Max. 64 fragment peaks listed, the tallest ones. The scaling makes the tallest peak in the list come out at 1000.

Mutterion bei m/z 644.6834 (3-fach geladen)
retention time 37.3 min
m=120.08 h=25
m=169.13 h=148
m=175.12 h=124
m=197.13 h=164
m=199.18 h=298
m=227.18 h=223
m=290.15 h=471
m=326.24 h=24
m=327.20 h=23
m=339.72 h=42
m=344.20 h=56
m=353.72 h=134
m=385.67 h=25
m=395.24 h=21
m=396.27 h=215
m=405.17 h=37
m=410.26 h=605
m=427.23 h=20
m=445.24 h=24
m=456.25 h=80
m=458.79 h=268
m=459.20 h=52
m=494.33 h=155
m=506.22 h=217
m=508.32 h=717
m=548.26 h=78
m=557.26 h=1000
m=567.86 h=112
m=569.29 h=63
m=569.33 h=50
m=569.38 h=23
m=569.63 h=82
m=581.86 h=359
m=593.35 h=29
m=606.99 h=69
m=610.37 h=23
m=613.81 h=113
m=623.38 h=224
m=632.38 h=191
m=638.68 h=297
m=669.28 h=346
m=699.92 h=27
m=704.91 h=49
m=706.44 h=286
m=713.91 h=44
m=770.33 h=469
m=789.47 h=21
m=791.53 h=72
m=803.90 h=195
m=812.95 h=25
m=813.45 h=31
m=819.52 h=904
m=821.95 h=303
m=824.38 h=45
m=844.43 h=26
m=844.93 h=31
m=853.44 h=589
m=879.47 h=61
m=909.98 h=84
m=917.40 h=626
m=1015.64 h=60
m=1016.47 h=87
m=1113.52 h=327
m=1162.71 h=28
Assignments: 120.08 is Imm-F | 169.13 is PV-CO internal | 175.12 is y1 | 197.13 is PV internal | 199.18 is a2 | 227.18 is b2 | 290.15 is y2 | 326.24 is b3 | 344.20 is PVF internal | 353.72 is b6++ | 385.67 is y6++ | 405.17 is y3 | 410.26 is b7++ | 445.24 is PVFT internal | 458.79 is b8++ | 459.20 is y7++ | 506.22 is y4 | 508.32 is b9++ | 548.26 is y9-H2O++ | 557.26 is y9++ | 569.29 is y14+++ | 569.38 is b5 | 569.63 is y14+++ isotope | 581.86 is b10++ | 606.99 is y15+++ | 613.81 is y10++ | 623.38 is b11-H2O++ | 632.38 is b11++ | 638.68 is precursor-H2O+++ | 669.28 is y5 | 704.91 is b12-H2O++ | 706.44 is b6 | 713.91 is b12++ | 770.33 is y6 | 791.53 is a7 | 803.90 is y13++ | 812.95 is b14-H2O++ | 813.45 is b14-H2O++ isotope | 819.52 is b7 | 821.95 is b14++ | 844.43 is y14-H2O++ | 844.93 is y14-NH3++ | 853.44 is y14++ | 879.47 is b15++ | 909.98 is y15++ | 917.40 is y7 | 1015.64 is b9 | 1016.47 is y8 | 1113.52 is y9 | 1162.71 is b10
Suggested sequence: LLVSRHLPVFTYTDDR, probability 99%
Mods: none
Molecular formula: C88H138N24O25
Explained intensity: 93%
Backbone bonds with an ion: 14 of 15
Precursor neutral mass: 1931.028 Da

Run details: The sample: run type: standard. Fragmentation type: HCD. Sample: chemically synthesised peptides.